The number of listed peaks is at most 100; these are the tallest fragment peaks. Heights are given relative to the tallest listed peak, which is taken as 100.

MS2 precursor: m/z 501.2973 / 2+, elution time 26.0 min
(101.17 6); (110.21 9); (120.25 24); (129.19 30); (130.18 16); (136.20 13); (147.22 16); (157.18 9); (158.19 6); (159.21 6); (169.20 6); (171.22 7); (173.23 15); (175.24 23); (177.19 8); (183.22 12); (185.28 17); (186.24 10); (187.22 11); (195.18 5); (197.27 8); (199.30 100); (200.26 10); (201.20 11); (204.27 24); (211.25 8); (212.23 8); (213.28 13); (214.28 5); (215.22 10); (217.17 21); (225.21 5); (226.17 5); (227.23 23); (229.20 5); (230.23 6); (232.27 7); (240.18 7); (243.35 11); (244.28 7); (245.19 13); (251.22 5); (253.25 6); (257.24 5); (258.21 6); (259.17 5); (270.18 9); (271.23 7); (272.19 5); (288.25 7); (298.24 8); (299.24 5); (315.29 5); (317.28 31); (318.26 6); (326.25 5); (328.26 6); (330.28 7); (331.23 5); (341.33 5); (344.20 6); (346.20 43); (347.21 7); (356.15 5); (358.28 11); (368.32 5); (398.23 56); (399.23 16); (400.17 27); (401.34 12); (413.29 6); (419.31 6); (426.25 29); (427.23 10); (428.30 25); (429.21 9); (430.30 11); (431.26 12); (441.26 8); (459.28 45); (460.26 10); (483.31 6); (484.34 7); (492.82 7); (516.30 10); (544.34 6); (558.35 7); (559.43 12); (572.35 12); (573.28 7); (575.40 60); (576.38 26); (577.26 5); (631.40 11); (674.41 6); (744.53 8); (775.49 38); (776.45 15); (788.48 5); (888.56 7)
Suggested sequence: IITDELIGK
Estimated probability: 0.99
Not ruled out: none
Mods: none
Chemical formula: C45H80N10O15
Precursor error: -0.4 ppm
Matched intensity: 26%
Species: Apis mellifera
Neutral mass: 1000.580 Da
Order not fixed by the main ion series: none
Fragment assignments:
199.30 a2
775.49 y7
317.28 y3
129.19 y1-18
204.27 y2
227.23 b2
147.22 y1
776.45 y7+i
572.35 b5
559.43 y5
430.30 y4
888.56 y8
674.41 y6
328.26 b3
413.29 y4-17
544.34 a5

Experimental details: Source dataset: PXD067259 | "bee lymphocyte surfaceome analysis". The biological material was derived from Apis mellifera. Recorded for this sample: material: hemocytes; extract: cell-surface tryptic shaving peptides. The peptides result from digestion with trypsin. Mass spectrometer Orbitrap Exploris 240, fragmentation HCD. MS2 resolution: low (0.5 m/z tolerance).